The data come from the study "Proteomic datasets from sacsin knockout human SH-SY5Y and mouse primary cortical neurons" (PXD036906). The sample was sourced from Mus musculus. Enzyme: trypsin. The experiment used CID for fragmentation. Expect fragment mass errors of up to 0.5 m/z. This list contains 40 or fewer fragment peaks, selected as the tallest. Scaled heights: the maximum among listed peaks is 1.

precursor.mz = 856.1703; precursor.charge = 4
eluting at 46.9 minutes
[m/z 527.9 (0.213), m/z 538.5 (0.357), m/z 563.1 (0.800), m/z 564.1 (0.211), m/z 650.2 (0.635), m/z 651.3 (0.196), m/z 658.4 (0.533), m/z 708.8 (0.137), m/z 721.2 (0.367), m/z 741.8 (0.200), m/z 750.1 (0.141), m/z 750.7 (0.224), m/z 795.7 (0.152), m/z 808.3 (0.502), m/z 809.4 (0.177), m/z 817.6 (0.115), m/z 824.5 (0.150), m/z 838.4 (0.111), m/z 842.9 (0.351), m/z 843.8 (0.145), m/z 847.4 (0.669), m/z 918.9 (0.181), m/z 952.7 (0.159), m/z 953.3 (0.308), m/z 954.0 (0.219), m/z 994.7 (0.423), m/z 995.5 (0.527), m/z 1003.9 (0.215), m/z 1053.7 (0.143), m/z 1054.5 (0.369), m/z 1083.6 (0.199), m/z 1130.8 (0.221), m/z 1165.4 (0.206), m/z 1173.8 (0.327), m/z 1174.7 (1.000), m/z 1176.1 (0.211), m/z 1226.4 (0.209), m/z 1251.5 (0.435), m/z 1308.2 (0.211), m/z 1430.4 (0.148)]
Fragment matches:
* 563.1 = y5
* 650.2 = y6 +S
* 721.2 = y7 +A
* 808.3 = y8 +S
* 538.5 = y11^2 +PGI
* 795.7 = y16^2
* 952.7 = y18^2 +WE
* 1003.9 = y19^2 +T
* 1226.4 = y23^2
* 658.4 = b9^2
* 994.7 = b14^2
* 1130.8 = b17^2 +PSS
* 1173.8 = b18^2 +S
* 1251.5 = b20^2 +PG
* 1430.4 = b24^2
* 1054.5 = y20^2 or b7-H2O
* 564.1 = y5 isotope
* 651.3 = y6 isotope
* 809.4 = y8 isotope
Best match: (+229.16)-YYVNTTTNETTWERPSSSPGISASPGPHR, high
PTMs: a TMT 6/10/11-plex tag on the N-terminus; Monoisotopic mass: 3420.6538 Da; Matched intensity: 53%; Protein match: Growth arrest-specific protein 7 (Gas7, F6QB26); Residues: 94-122; Taxon: Mus musculus; Order not shown by the fragments: Y1-T6, T7-E9, W12-E13, P15-S17, P19-G20, P25-R29